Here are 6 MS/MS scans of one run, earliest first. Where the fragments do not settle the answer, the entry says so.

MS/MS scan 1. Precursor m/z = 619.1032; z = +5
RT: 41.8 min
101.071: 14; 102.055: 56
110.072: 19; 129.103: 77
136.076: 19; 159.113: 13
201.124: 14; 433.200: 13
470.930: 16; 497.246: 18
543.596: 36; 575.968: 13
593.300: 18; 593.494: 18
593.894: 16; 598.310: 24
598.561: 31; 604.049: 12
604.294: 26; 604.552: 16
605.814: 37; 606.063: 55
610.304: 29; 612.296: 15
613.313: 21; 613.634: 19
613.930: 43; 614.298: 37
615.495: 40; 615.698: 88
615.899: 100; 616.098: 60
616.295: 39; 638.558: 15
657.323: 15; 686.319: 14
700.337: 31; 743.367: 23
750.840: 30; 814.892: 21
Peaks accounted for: no ion series assigned
Peptide matches: no peptide assigned

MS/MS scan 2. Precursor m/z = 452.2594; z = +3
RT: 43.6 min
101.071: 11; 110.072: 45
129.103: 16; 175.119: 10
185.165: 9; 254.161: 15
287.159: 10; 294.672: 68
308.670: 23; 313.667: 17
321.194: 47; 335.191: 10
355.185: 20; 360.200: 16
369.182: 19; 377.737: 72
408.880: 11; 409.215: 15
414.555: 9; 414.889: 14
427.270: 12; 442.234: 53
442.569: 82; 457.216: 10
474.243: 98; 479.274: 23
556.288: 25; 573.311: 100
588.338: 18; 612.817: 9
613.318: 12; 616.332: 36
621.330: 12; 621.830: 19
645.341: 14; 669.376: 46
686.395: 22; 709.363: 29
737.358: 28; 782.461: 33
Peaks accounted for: 175.119 is y1, 360.200 is y3, 474.243 is y4, 573.311 is y5, 287.159 is y5++, 686.395 is y6, 556.288 is b5, 669.376 is b6, 335.191 is b6++, 782.461 is b7
Peptide matches:
* C(+39.99)KKGVLIVNNAR (tentative)

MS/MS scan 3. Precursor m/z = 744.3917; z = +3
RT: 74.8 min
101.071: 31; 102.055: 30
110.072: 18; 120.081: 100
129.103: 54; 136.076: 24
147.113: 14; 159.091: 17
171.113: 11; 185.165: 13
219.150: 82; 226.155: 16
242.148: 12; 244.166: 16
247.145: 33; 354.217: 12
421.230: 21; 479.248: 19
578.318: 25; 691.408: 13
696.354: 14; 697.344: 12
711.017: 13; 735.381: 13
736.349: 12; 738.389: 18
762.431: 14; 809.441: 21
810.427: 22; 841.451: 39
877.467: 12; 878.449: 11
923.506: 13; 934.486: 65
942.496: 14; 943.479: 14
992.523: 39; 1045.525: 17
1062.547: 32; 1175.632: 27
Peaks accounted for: 147.113 is y1, 479.248 is y5, 578.318 is y6, 691.408 is y7, 762.431 is y8, 877.467 is y9, 934.486 is y10, 1062.547 is y11, 1175.632 is y12, 247.145 is b2, 943.479 is b8, 735.381 is b13++, 129.103 is y1-H2O, 1045.525 is y11-NH3, 219.150 is a2, 738.389 is precursor-H2O+++, 226.155 is PK internal, 354.217 is PKQ internal, 101.071 is Q immonium, 120.081 is F immonium
Peptide matches:
* FVPKQPN(+0.98)MILQGDAIVTSSGK (tentative)
* FVPKQ(+0.98)PNMILQGDAIVTSSGK (speculative)
* FVPKQPNMILQGDAIVTSSGK picked at isotope +1 (speculative)

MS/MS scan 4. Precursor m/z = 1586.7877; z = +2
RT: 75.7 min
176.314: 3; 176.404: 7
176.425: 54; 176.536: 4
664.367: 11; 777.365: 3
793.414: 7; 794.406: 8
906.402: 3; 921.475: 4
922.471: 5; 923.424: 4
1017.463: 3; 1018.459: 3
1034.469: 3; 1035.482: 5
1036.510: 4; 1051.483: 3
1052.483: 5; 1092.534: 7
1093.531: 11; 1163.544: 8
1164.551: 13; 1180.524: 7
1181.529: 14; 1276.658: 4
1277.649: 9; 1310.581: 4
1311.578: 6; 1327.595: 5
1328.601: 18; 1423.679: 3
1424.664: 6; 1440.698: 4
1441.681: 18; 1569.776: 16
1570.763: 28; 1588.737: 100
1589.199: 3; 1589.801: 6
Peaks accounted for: 922.471 is y16++, 923.424 is b8, 1051.483 is b9, 1180.524 is b10, 1327.595 is b11, 906.402 is b8-NH3, 1052.483 is b9 isotope, 1181.529 is b10 isotope, 1328.601 is b11 isotope
Peptide matches:
* FYLAGNQEQEFLKYQQEQGGHQSQKGK picked at isotope +2 (tentative)

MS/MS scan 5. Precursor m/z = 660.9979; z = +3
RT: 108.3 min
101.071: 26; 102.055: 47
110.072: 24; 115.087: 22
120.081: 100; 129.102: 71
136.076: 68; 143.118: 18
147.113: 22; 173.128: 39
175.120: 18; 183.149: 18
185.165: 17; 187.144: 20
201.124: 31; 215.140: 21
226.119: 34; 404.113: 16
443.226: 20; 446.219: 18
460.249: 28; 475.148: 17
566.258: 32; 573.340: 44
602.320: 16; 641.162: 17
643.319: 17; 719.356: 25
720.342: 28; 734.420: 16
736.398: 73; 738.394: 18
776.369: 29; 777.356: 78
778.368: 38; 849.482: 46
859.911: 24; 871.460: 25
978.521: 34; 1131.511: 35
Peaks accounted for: 147.113 is y1, 460.249 is y4, 573.340 is y5, 736.398 is y6, 849.482 is y7, 978.521 is y8, 602.320 is y10++, 720.342 is b6, 777.356 is b7, 1131.511 is b10, 566.258 is b10++, 129.102 is y1-H2O, 443.226 is y4-NH3, 226.119 is PQ internal, 101.071 is Q immonium, 102.055 is E immonium, 136.076 is Y immonium
Peptide matches:
* RPSYTN(+0.98)GPQEIYIQQGK picked at isotope +1 (good)
Modifications: deamidation on N6; Theoretical neutral mass: 1978.9749 Da; Share of listed intensity explained: 55%; Cleavages seen: 8 of 16; Stretches of unproven order: R1-N6, P8-Q9, Q14-G16

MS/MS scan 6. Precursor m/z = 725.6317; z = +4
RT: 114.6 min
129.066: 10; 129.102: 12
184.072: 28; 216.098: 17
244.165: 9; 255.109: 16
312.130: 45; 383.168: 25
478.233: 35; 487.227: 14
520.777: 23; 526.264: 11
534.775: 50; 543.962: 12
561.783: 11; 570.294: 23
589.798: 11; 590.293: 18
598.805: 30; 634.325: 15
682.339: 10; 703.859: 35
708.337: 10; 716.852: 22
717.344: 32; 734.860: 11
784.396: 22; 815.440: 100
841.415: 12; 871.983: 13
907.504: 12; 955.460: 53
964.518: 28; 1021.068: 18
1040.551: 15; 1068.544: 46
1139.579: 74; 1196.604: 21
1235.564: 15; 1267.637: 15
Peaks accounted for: 955.460 is y8, 478.233 is y8++, 1068.544 is y9, 534.775 is y9++, 1196.604 is y10, 598.805 is y10++, 129.102 is y1-H2O, 526.264 is y9-NH3++, 589.798 is y10-H2O++, 907.504 is b15-NH3++
Peptide matches:
* AYVQQLESC(+57.02)RLKLLQLEQEVDHAK picked at isotope +1 (speculative)
* AYVQQ(+0.98)LESC(+57.02)RLKLLQLEQEVDHAK (speculative)
* AYVQ(+0.98)QLESC(+57.02)RLKLLQLEQEVDHAK (speculative)
A deamidated peptide is hard to tell from a heavier isotope of the unmodified one.

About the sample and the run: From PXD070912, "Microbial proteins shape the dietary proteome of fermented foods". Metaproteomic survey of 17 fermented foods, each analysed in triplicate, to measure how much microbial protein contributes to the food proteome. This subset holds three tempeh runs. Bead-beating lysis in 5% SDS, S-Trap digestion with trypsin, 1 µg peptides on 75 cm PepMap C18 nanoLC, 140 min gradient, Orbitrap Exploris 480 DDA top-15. Sample conditions: material: tempeh; extract: SDS lysate, S-Trap tryptic peptides. Proteolysis: trypsin. MS2 spectra: HCD, acquired on Orbitrap Exploris 480.